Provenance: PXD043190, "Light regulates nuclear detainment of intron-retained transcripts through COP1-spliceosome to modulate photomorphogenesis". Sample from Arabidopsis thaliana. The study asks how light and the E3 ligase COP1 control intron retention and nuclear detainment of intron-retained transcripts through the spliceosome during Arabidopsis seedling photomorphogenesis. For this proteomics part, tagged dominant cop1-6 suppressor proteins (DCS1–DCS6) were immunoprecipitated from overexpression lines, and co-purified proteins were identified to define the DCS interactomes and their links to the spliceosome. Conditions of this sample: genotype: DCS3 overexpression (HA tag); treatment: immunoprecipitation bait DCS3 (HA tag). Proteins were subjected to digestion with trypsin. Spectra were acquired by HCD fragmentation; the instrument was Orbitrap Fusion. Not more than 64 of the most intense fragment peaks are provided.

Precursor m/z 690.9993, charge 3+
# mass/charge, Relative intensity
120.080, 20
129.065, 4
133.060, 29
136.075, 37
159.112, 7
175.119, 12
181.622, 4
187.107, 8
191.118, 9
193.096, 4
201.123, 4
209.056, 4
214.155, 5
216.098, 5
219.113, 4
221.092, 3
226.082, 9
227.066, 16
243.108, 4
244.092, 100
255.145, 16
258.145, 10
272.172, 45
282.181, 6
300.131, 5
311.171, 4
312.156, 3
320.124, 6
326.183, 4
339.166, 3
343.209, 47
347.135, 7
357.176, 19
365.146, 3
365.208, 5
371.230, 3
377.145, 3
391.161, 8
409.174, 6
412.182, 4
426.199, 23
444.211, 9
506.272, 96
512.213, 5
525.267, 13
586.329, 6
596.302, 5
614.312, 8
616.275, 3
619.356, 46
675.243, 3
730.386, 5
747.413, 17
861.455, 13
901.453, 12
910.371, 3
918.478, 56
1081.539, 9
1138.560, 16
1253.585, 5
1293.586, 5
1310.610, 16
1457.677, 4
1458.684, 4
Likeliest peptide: DQISVAFGDGYGNQIYAPR
Conf.: almost certain
Alternative assignments: none in contention
Explained intensity: 88%; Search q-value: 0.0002; Precursor neutral mass: 2069.976 Da
Assignments: 120.080 = immonium F; 136.075 = immonium Y; 159.112 = int SV-CO; 175.119 = y1+; 187.107 = int SV; 191.118 = int AF-CO; 193.096 = int GY-CO; 201.123 = int IS; 216.098 = a2+; 219.113 = int AF; 221.092 = int GY; 226.082 = b2-H2O+; 227.066 = b2-NH3+; 243.108 = int NQ; 244.092 = b2+; 255.145 = y2-NH3+; 258.145 = int SVA; 272.172 = y2+; 300.131 = int GNQ; 320.124 = int FGD; 326.183 = y3-NH3+; 339.166 = b3-H2O+; 343.209 = y3+; 357.176 = b3+; 371.230 = int ISVA; 377.145 = int FGDG; 391.161 = int AFGD; 426.199 = b4-H2O+; 444.211 = b4+; 506.272 = y4+; 525.267 = b5-H2O+; 596.302 = b6-H2O+; 614.312 = b6+; 619.356 = y5+; 730.386 = y6-NH3+; 747.413 = y6+; 861.455 = y7+; 901.453 = y8-NH3+; 918.478 = y8+; 1081.539 = y9+; 1138.560 = y10+; 1253.585 = y11+; 1293.586 = y12-NH3+; 1310.610 = y12+; 1457.677 = y13+; 1458.684 = y13+ isotope